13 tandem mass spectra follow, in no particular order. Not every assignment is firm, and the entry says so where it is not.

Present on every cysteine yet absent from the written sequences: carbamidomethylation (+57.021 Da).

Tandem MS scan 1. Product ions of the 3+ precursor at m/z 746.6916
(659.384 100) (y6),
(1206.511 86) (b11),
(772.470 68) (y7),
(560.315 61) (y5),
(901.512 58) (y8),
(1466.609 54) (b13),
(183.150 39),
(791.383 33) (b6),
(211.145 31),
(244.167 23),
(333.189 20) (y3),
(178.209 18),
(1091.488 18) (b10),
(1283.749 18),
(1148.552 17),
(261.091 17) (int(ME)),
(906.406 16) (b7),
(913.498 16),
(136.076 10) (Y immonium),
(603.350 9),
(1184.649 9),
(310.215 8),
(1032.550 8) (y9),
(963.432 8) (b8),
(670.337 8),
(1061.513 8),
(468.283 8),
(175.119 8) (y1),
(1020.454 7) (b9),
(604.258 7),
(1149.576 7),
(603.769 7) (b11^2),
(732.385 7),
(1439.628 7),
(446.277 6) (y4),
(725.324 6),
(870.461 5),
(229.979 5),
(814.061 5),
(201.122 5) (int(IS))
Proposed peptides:
#1 LRGWYDN[+0.9840]GGADMEIVNISAR (99%)
Backbone bonds with an ion: 13 of 19

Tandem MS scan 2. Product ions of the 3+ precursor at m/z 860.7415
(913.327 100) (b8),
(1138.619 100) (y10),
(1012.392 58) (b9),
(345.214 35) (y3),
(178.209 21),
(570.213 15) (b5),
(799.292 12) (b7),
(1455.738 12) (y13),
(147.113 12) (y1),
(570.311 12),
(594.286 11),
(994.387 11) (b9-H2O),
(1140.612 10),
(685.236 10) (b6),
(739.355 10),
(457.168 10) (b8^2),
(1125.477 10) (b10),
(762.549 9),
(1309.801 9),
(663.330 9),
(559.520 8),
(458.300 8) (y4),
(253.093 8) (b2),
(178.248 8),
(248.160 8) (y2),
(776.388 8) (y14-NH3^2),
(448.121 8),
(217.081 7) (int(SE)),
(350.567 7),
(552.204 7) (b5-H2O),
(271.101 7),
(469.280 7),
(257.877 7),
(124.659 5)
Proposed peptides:
#1 DHSETN[+0.9840]NNVLSETPSFTFTLPTK (65%)
#2 DHSETNN[+0.9840]NVLSETPSFTFTLPTK (30%)
#3 DHSETNNN[+0.9840]VLSETPSFTFTLPTK (5%)
The site of the modification is ambiguous.
From protein: Nuclear pore complex protein Nup153 (LOC113506133, A0A7E5WVF1)

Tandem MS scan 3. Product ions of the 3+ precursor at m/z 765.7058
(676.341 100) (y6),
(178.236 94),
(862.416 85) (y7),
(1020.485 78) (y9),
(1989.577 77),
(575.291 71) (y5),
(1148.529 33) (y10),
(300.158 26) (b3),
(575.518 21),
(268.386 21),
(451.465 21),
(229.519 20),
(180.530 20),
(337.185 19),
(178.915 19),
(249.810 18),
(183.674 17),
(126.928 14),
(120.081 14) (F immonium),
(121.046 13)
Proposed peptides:
#1 ELGMGQFGVVQQGTWTTGNQR picked at isotope +1 (90%)
Backbone bonds with an ion: 6 of 20

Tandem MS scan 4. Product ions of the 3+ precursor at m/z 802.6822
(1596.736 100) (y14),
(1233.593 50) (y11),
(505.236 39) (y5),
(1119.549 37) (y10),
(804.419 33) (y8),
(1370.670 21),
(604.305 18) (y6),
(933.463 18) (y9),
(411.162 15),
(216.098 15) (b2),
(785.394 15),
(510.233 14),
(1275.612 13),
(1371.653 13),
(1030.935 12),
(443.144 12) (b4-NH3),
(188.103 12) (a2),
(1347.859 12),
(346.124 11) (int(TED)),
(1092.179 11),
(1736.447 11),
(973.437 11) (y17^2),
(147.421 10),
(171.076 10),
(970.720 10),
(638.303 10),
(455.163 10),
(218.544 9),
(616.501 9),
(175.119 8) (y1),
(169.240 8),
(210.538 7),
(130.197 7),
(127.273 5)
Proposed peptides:
#1 NTEDFSDPEHNWETVVGSGER picked at isotope +1 (99%)
Backbone bonds with an ion: 10 of 20

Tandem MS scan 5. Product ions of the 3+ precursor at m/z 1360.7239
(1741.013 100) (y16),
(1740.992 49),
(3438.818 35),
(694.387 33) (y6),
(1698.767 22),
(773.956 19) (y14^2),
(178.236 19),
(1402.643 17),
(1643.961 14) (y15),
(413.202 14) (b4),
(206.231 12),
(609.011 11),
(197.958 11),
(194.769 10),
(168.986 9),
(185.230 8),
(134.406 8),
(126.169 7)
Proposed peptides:
#1 PSIDVLPPPGPPMEM[+15.9949]PLEEPQAPPPPVIGIIYPPPEVR picked at isotope +1 (20%)
#2 PSIDVLPPPGPPM[+15.9949]EMPLEEPQAPPPPVIGIIYPPPEVR picked at isotope +1 (20%)
#3 PSIDVLPPP[+15.9949]GPPMEMPLEEPQAPPPPVIGIIYPPPEVR picked at isotope +1 (10%)
The site of the modification is ambiguous.

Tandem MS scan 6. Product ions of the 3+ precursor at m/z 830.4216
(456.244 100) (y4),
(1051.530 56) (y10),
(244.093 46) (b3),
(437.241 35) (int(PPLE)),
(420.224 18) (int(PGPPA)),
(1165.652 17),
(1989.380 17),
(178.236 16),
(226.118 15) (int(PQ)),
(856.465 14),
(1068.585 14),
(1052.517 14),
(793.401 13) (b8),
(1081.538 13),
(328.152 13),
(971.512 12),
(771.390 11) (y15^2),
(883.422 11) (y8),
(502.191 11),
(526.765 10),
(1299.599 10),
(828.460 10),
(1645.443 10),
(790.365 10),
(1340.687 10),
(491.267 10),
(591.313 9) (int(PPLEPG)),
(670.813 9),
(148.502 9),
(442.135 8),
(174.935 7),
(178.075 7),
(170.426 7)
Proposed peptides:
#1 DGALPPLEPGPPAPQPANNAQPPDK picked at isotope +1 (90%)
Backbone bonds with an ion: 6 of 24 | From protein: dual-specificity kinase (LOC113498097, A0A7E5VZQ4)

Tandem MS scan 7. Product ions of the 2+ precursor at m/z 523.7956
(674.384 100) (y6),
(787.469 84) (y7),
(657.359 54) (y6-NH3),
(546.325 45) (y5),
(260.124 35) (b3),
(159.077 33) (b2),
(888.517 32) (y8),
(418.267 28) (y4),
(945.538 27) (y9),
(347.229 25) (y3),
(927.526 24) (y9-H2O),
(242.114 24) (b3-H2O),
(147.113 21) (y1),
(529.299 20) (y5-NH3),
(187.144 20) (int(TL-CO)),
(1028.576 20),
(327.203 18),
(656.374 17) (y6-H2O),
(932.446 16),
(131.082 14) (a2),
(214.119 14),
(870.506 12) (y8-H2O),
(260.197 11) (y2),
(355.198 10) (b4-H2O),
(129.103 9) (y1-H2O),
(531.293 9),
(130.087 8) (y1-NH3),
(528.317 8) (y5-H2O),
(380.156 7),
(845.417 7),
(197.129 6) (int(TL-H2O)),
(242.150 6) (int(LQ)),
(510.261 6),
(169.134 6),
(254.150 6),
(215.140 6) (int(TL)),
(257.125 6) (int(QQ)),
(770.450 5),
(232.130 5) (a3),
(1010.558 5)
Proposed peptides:
#1 TGTLQQASLK (99%)
Backbone bonds with an ion: 9 of 9 | From protein: Heat shock 70 kDa protein cognate 5 (LOC113505692, A0A7E5WTY1)

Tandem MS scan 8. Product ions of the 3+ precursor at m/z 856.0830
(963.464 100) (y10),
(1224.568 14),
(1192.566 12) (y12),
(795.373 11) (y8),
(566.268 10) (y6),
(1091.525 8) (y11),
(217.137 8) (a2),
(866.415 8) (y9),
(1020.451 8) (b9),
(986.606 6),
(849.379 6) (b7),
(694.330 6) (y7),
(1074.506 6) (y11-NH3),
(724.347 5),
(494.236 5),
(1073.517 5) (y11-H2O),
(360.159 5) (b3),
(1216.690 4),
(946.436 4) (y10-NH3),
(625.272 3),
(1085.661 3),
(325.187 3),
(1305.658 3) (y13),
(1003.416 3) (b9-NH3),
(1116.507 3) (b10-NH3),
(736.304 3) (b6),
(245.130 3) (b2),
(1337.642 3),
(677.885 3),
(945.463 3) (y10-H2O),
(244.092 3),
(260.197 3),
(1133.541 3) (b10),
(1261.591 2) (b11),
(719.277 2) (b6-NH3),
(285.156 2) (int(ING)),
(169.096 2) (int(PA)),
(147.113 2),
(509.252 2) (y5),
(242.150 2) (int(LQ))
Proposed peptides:
#1 MLDFNN[+0.9840]INGLQLTQPATQGGYGGR (55%)
#2 MLDFN[+0.9840]NINGLQLTQPATQGGYGGR (40%)
The site of the modification is ambiguous.

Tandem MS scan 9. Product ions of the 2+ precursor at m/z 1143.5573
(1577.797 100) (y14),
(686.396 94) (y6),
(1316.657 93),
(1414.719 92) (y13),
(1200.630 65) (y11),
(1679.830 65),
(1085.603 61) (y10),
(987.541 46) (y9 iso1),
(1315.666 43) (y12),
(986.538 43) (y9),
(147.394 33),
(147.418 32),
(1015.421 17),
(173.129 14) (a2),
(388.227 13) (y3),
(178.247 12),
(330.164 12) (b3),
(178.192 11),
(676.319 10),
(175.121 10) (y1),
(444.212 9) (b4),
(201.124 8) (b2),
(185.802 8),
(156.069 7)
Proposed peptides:
#1 SLENYTYVDDVGKDQGINVR picked at isotope +1 (99%)
Backbone bonds with an ion: 12 of 19 | From protein: Clathrin interactor 1 (LOC113495091, A0A7E5VMT3)

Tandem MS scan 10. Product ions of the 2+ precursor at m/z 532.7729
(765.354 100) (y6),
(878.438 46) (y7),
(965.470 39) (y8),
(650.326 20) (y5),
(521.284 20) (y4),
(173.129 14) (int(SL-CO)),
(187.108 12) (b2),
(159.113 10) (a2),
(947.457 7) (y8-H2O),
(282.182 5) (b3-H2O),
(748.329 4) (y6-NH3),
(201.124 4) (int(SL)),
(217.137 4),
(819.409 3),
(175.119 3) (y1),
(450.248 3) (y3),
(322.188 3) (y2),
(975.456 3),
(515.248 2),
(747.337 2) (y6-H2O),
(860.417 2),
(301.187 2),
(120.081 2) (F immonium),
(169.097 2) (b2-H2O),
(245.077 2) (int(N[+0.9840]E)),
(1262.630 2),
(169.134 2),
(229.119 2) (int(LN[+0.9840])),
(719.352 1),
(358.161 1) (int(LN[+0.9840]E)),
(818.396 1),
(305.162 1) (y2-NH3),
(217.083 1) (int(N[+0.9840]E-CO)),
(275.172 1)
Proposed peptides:
#1 VSLN[+0.9840]EAQFR (99%)
Backbone bonds with an ion: 8 of 8 | From protein: Transaldolase (LOC113508324, A0A7E5X3X2)

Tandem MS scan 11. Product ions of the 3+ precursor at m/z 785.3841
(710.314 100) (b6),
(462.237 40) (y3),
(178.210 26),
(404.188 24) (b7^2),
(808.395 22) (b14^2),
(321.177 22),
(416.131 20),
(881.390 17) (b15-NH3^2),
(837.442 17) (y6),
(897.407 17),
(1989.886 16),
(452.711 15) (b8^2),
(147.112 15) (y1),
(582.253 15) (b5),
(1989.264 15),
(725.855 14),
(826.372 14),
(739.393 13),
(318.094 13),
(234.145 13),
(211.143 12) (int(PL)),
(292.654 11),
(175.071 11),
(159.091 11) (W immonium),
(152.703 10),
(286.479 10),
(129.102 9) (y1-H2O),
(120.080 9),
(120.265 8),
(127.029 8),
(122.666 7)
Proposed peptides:
#1 LEHSDQPPPLNQCVYIWEK picked at isotope +1 (85%)
Backbone bonds with an ion: 8 of 18 | From protein: HEAT repeat-containing protein 6 (LOC113499079, A0A7E5W3L4)

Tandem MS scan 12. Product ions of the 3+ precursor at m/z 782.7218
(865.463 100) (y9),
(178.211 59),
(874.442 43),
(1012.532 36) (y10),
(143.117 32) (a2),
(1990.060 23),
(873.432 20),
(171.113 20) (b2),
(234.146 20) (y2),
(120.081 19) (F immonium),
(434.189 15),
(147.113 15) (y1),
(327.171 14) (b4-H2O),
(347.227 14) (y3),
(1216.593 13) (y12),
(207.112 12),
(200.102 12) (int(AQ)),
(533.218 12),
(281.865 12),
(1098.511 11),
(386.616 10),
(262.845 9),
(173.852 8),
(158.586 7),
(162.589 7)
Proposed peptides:
#1 AVSSLAQGLTSN[+0.9840]GM[+15.9949]FGSSSSLLSK (85%)
#2 AVSSLAQ[+0.9840]GLTSNGM[+15.9949]FGSSSSLLSK (5%)
Backbone bonds with an ion: 7 of 23

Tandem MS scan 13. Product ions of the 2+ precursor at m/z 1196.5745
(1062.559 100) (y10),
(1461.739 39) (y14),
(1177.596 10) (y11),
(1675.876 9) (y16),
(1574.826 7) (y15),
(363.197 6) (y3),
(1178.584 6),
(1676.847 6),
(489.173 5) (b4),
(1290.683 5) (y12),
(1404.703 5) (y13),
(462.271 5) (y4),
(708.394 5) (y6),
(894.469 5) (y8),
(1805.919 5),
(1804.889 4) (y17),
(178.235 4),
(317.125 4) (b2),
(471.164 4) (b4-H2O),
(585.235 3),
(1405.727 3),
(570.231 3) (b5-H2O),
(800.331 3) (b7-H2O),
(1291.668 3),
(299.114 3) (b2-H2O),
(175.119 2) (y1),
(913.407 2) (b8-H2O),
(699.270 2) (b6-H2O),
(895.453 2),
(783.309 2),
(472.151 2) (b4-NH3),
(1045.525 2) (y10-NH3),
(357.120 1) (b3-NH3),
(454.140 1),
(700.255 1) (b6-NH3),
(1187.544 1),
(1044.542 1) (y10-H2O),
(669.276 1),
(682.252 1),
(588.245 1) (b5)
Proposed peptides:
#1 NW[+15.9949]GDVETLGNLDPAGEFVVSTR (75%)

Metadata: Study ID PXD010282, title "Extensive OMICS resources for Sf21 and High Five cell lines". Species in the dataset: Spodoptera frugiperda and Trichoplusia ni. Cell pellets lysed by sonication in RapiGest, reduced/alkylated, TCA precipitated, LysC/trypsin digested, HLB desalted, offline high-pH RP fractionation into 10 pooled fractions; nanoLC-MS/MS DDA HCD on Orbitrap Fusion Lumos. For digestion, trypsin was used. Note that fragments of known charge are reported as if singly charged.